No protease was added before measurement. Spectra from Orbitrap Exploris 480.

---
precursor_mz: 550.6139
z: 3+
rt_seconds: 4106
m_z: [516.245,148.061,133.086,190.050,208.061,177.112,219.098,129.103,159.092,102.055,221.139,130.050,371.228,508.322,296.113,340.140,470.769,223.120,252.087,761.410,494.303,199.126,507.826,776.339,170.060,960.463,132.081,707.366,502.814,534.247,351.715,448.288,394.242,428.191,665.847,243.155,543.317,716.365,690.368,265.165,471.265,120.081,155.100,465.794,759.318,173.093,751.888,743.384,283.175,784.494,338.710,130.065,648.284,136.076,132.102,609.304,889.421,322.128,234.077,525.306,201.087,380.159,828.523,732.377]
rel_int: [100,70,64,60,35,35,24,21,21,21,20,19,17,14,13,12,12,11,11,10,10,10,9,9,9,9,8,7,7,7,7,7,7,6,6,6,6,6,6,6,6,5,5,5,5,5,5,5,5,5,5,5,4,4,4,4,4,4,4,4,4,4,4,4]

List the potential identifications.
{"WSKMDQLAKELTAE": 0.99}

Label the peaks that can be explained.
102.055 (immonium E), 130.050 (y_1-18), 148.061 (y_1), 159.092 (immonium W), 201.087 (y_2-18), 219.098 (y_2), 371.228 (int. KEL), 380.159 (b_6-17(2+)), 609.304 (b_10(2+)), 648.284 (b_5), 665.847 (b_11(2+)), 690.368 (y_6), 707.366 (b_12-18(2+)), 716.365 (b_12(2+)), 732.377 (y_13(2+)), 751.888 (b_13(2+)), 759.318 (b_6-17), 761.410 (y_7), 776.339 (b_6), 889.421 (b_7), 960.463 (b_8)

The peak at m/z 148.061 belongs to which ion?
The signal at m/z 148.061 is annotated y_1: the last residue (E), charge 1+.

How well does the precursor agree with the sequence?
The m/z should be 550.6116 in theory, so the error is +4.1 ppm.

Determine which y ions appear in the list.
y1, y2, y6, y7 and y13.